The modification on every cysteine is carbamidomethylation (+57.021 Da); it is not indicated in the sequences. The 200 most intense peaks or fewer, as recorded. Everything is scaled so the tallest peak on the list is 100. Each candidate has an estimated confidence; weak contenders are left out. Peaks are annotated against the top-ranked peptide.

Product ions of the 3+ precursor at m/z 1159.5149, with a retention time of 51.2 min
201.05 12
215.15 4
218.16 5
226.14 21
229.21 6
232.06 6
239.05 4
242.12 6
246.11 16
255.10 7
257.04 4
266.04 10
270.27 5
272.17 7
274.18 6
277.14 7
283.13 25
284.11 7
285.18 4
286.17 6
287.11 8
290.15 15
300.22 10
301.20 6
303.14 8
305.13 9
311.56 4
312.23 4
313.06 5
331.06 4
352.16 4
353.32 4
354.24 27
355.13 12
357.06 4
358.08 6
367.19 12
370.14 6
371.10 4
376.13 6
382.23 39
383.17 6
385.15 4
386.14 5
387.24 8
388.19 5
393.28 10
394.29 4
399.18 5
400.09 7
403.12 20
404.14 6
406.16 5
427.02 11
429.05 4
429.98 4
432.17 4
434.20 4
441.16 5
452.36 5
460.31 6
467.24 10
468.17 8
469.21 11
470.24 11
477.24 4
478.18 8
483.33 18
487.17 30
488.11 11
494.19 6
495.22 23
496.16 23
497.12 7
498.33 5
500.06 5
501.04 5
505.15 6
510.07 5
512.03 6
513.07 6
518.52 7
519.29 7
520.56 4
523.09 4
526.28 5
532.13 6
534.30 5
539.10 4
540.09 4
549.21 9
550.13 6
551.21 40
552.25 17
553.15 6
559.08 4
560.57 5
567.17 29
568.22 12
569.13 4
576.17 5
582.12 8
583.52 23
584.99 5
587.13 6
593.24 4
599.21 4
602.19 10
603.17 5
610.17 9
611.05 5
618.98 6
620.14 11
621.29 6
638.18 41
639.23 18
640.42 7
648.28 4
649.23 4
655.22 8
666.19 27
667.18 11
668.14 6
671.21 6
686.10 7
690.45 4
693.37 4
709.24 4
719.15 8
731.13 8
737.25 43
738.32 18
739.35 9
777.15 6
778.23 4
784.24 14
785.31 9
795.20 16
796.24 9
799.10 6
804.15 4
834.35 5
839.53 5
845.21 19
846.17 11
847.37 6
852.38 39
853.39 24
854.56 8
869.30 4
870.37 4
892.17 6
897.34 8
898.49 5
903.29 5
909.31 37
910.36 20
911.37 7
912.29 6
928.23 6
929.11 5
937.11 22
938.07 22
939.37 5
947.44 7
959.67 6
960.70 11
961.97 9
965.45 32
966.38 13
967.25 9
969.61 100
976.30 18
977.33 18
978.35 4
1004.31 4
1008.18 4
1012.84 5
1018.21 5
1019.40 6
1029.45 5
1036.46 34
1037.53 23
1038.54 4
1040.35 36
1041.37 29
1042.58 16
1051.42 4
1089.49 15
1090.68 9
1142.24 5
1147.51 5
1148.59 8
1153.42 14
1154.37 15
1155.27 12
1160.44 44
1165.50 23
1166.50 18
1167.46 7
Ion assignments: 246.11 y2 | 393.28 y3 | 494.19 y4 | 551.21 y5 | 666.19 y6 | 795.20 y7 | 909.31 y8 | 1040.35 y9 | 1153.42 y10 | 266.04 b3 | 367.19 b4 | 567.17 b6 | 638.18 b7 | 737.25 b8 | 852.38 b9 | 965.45 b10 | 483.33 b10(2+) | 1036.46 b11 | 1165.50 b12 | 549.21 b6-H2O | 552.25 y5+i | 568.22 b6+i | 639.23 b7+i | 667.18 y6+i | 738.32 b8+i | 796.24 y7+i | 853.39 b9+i | 910.36 y8+i | 966.38 b10+i | 1037.53 b11+i | 1041.37 y9+i | 1166.50 b12+i
Assignment: AGHTEAAVDLAEACGSPGAGVICEIMNEDGTM(+15.99)AR (0.99)
Formula: C139H226N42O54S4 | Matched intensity: 33% | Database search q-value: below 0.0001 | Order not shown by the fragments: A1-H3, E5-A6, A13-E24, A33-R34

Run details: Sample species: Bacillus subtilis subsp. subtilis NCIB 3610 = ATCC 6051 = DSM 10. The sample: strain: NCIB 3610; material: pellicle biofilm cells; time: 28 h. Cleavage enzyme: trypsin. Precursors were fragmented using HCD. Fragment tolerance: 0.5 m/z.